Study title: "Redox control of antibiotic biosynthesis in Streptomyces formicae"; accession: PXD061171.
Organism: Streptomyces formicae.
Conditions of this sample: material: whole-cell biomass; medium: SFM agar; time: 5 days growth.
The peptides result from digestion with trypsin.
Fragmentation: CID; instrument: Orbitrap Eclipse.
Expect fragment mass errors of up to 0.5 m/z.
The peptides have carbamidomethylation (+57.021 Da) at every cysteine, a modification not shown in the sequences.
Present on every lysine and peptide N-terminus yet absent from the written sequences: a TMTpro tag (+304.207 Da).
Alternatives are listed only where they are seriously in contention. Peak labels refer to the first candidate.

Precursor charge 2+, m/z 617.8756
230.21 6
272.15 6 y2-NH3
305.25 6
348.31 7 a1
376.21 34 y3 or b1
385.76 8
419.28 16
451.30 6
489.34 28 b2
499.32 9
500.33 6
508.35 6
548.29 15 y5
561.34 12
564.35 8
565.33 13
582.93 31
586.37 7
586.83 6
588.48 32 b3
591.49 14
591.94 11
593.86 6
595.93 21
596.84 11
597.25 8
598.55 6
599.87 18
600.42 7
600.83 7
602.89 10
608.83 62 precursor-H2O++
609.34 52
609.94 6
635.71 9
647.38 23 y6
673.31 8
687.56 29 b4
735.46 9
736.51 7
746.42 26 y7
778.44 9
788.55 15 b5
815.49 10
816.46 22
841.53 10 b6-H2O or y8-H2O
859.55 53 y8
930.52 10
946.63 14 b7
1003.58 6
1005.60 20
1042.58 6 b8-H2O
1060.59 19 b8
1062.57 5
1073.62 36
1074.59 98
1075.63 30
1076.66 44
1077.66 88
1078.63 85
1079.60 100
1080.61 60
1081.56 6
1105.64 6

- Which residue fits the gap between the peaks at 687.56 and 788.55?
  The residue mass of threonine (T) is 101.05, which matches the gap of 100.99.

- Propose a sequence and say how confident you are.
  ALVVTASNR
ID confidence: 0.99
Other possibilities: nothing close

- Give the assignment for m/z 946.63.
  m/z 946.63 corresponds to b7, i.e. the first 7 residues (ALVVTAS), charge 1+.

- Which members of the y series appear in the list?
  y5, y6, y7 and y8.